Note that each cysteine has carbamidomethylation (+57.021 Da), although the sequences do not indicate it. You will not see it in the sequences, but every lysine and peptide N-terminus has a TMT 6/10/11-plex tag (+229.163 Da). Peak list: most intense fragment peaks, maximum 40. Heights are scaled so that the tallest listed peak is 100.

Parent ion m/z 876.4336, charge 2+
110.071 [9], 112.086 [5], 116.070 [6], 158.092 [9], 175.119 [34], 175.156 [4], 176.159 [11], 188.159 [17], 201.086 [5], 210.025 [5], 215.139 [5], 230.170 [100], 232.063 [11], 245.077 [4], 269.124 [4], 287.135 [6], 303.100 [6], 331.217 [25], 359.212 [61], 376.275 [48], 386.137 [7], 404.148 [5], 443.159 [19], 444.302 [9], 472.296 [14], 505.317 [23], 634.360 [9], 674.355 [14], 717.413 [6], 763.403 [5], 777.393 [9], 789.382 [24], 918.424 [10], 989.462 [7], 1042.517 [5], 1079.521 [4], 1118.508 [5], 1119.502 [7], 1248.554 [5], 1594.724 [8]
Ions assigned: whole tag (230.170) | b1 (359.212) | y1 (376.275) | a1 (331.217) | b5 (789.382) | y2 (505.317) | b2 (472.296) | b4 (674.355) | b6 (918.424) | y3 (634.360) | a2 (444.302) | b7 (989.462) | b8 13C (1119.502) | b8 (1118.508) | y4 (763.403) | int EA (201.086) | int DE (245.077)
Top hit: EISDDEAEEEK - 0.99
Modified residues: only the fixed ones; Molecular formula: C67[13C]8H120N14[15N]2O31; Precursor error: +0.7 ppm; Bond coverage: 9 of 10; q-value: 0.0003; Measured neutral mass: 1750.853 Da; Residues the ladder does not order: S3-D4

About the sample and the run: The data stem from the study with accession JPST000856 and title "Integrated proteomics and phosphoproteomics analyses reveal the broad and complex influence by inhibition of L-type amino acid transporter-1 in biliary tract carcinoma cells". The sample under study is from Homo sapiens. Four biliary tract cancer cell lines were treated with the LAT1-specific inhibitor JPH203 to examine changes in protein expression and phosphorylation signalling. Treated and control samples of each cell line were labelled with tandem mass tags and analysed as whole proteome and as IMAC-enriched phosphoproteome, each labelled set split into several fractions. Experimental condition: strain: KKU-213; material: biliary tract cancer cells; extract: whole proteome. Proteins were cut into peptides with trypsin. Run on Q Exactive.